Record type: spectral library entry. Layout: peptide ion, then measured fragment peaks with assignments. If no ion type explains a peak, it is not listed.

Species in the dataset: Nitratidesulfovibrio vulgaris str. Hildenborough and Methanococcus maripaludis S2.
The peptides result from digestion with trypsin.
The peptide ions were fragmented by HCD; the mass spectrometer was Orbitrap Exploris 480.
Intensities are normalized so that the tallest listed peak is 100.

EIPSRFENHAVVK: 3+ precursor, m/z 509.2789
102.06 / 4.7 a1
110.07 / 8.3 imm(H)
129.10 / 18.8 y1-H2O
130.09 / 8.3 y1-NH3
143.12 / 7.8 AV-CO internal
147.11 / 12.5 y1
171.11 / 3.5 AV internal
215.14 / 75.5 a2
225.12 / 3.8 b2-H2O
243.14 / 7.1 b2
246.18 / 10.4 y2
345.25 / 4.8 y3
416.29 / 5.6 y4
428.57 / 34.1 y11^3+
503.27 / 8.6 p-H2O^3+
503.61 / 10.6 p-H2O^3+ isotope
546.77 / 5.4 b9-H2O^2+
582.29 / 7.2 b10-H2O^2+
593.82 / 6.3 y10^2+
617.31 / 4.9 PSRFE internal
631.82 / 4.4 b11-H2O^2+
633.34 / 4.6 y11-H2O^2+
633.84 / 10.8 y11-NH3^2+
642.35 / 100.0 y11^2+
731.35 / 4.8 PSRFEN internal
955.47 / 4.3 b8-H2O
Posterior probability: 99%

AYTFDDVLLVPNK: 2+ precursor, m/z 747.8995
120.08 / 3.4 imm(F)
129.10 / 6.0 y1-H2O
136.08 / 17.0 imm(Y)
147.11 / 2.7 y1
185.17 / 2.0 VL-CO internal
207.11 / 33.2 a2
212.10 / 8.2 PN internal
213.16 / 1.8 VL internal
221.13 / 8.9 TF-CO internal
235.11 / 20.4 b2
249.12 / 3.7 TF internal
261.16 / 7.8 y2
265.12 / 1.8 YT internal
318.15 / 7.4 b3-H2O
326.24 / 1.6 VLL internal
328.19 / 2.9 DVL internal
330.13 / 2.1 DDV internal
336.16 / 10.2 b3
340.20 / 5.0 y3-H2O
341.18 / 5.3 y3-NH3
358.21 / 100.0 y3
364.15 / 2.6 TFD internal
441.27 / 3.4 DVLL internal
443.22 / 3.2 DDVL internal
457.28 / 23.8 y4
465.21 / 1.9 b4-H2O
477.20 / 2.0 FDDV internal
479.18 / 5.9 TFDD internal
570.36 / 8.5 y5
683.45 / 11.8 y6
695.27 / 2.5 b6-H2O
703.37 / 4.5 y12-H2O^2+
713.28 / 2.0 b6
782.51 / 4.4 y7
812.35 / 2.8 b7
907.42 / 4.8 b8-H2O
925.43 / 4.1 b8
1012.57 / 16.6 y9
1020.51 / 4.3 b9-H2O
1159.64 / 11.2 y10
1260.69 / 10.7 y11
Posterior probability: 99%

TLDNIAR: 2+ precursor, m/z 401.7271
158.09 / 7.7 y1-NH3
175.12 / 66.0 y1
187.14 / 79.1 a2
215.14 / 12.0 b2
473.29 / 22.5 y4
588.31 / 100.0 y5
701.40 / 12.3 y6
Posterior probability: 90%

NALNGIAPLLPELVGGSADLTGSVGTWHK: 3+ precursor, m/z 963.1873
158.09 / 45.1 a2
186.09 / 70.2 b2
282.18 / 20.8 IAP internal
285.16 / 26.3 LNG internal
299.17 / 70.3 b3
324.23 / 26.9 PLL internal
340.19 / 26.8 LPE internal
356.19 / 21.8 ALNG internal
395.27 / 25.0 IAPL internal
439.26 / 16.7 PELV internal
453.21 / 28.2 b5-NH3
470.24 / 37.8 b5
628.32 / 28.5 y5
637.33 / 21.0 b7-NH3
663.41 / 24.6 PLLPEL internal
871.45 / 28.5 y8
955.99 / 96.4 y19^2+
972.49 / 26.8 y9
1012.53 / 23.5 y20^2+
1085.58 / 20.5 y10
1117.61 / 100.0 y22^2+
1153.13 / 67.1 y23^2+
1200.61 / 19.5 y11
1271.65 / 18.1 y12
1415.70 / 20.1 y14
1472.72 / 74.6 y15
1571.79 / 24.8 y16
1910.97 / 38.2 y19
Posterior probability: 99%

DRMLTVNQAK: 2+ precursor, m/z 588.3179
101.07 / 8.1 imm(Q)
129.10 / 100.0 y1-H2O
130.09 / 22.4 y1-NH3
147.11 / 42.3 y1
201.13 / 8.4 y2-NH3
218.15 / 13.3 y2
329.19 / 7.4 y3-NH3
479.75 / 7.8 b8^2+
530.80 / 18.7 y9^2+
579.32 / 14.3 p-H2O^2+
579.80 / 19.8 p-NH3^2+
617.31 / 11.6 b5
688.39 / 7.0 a6
716.38 / 20.8 b6
830.42 / 21.2 b7
904.51 / 5.9 y8
958.48 / 13.8 b8
1029.53 / 15.2 b9
Posterior probability: 99%

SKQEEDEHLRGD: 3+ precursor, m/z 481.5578
101.07 / 4.5 imm(Q)
102.06 / 5.5 imm(E)
110.07 / 11.8 imm(H)
198.12 / 6.9 b2-H2O
199.11 / 4.2 b2-NH3
216.14 / 18.3 b2
230.12 / 4.6 QE-CO internal
240.10 / 3.1 QE-H2O internal
245.08 / 3.1 ED internal
258.11 / 4.0 QE internal
299.16 / 16.2 y5^2+
326.18 / 2.1 b3-H2O
344.19 / 8.2 b3
347.17 / 13.0 y3
354.68 / 22.2 y6-H2O^2+
363.68 / 18.5 y6^2+
421.20 / 9.6 y7^2+
452.55 / 15.4 y11^3+
460.25 / 34.2 y4
473.24 / 2.1 b4
475.55 / 7.7 p-H2O^3+
475.88 / 13.0 p-NH3^3+
476.71 / 7.6 y8-H2O^2+
485.72 / 9.1 y8^2+
492.21 / 2.3 b8^2+
541.23 / 18.5 y9-H2O^2+
550.24 / 22.6 y9^2+
605.26 / 62.8 y10-H2O^2+
605.76 / 100.0 y10-NH3^2+
614.27 / 27.3 y10^2+
678.32 / 2.4 y11^2+
708.34 / 3.1 y6-H2O
717.31 / 8.7 b6
726.36 / 11.1 y6
841.38 / 12.3 y7
846.35 / 2.6 b7
970.43 / 13.8 y8
1099.47 / 4.9 y9
Posterior probability: 99%